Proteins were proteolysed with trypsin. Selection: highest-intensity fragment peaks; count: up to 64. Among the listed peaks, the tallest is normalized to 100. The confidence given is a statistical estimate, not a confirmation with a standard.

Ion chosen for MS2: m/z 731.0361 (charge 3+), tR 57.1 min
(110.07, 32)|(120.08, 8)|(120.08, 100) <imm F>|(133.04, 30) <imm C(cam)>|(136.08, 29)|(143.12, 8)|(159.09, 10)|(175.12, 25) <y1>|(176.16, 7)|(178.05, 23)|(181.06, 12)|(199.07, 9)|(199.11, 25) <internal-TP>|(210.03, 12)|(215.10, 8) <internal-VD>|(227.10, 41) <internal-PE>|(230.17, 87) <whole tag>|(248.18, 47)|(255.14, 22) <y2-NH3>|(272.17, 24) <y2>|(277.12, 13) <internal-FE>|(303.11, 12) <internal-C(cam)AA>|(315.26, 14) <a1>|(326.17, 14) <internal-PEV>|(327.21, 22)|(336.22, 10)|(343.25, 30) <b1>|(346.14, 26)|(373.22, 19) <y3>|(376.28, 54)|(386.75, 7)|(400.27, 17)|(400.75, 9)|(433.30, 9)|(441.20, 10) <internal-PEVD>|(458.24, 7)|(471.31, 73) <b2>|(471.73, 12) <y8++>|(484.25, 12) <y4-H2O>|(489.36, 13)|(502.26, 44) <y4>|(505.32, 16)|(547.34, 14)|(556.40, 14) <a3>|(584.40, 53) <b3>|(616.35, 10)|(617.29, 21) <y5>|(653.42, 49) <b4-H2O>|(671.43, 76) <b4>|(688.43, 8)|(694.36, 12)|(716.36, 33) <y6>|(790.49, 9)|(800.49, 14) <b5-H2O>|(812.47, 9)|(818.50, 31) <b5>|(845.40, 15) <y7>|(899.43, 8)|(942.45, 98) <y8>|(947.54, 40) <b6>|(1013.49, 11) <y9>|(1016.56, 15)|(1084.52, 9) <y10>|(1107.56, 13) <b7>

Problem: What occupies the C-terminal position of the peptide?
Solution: Arginine (R)

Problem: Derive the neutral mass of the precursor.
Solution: 2190.086 Da, where the mass equals 3 times (m/z − 1.00728).

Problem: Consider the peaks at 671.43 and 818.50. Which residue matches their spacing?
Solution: A residue mass of 147.07, that of phenylalanine (F), matches the observed gap of 147.07.

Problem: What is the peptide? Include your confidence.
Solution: (tmt)-LQISFEC(cam)AAPEVDETPR
Conf.: 99%

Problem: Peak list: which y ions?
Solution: y1, y2, y3, y4, y5, y6, y7, y8, y9 and y10.